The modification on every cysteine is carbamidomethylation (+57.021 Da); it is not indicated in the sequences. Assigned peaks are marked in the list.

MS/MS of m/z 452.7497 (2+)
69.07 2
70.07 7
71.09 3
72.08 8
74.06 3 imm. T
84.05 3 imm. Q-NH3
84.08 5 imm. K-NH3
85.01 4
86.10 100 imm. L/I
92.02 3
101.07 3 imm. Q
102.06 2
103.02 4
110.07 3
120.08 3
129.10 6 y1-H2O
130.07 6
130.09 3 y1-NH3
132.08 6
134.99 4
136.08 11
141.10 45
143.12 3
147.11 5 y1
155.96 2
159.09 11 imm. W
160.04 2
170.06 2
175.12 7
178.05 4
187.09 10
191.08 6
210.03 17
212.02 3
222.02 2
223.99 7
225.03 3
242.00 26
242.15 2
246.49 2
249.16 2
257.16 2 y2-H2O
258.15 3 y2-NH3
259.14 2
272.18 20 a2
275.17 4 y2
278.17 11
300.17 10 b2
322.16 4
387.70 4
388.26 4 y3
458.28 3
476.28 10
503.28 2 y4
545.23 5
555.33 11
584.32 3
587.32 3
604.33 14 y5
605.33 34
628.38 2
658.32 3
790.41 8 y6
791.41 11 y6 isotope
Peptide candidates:
1. IWTDLQK at M+1 (85%)
Mods: none
Formula: C42H66N10O12
Calculated mass: 902.4862 Da
Matched intensity: 42%
Measured neutral mass: 903.485 Da (M+1 peak)
Order taken from the database: none

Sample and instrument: The peptides come from proteins digested with trypsin. Measured on Q Exactive.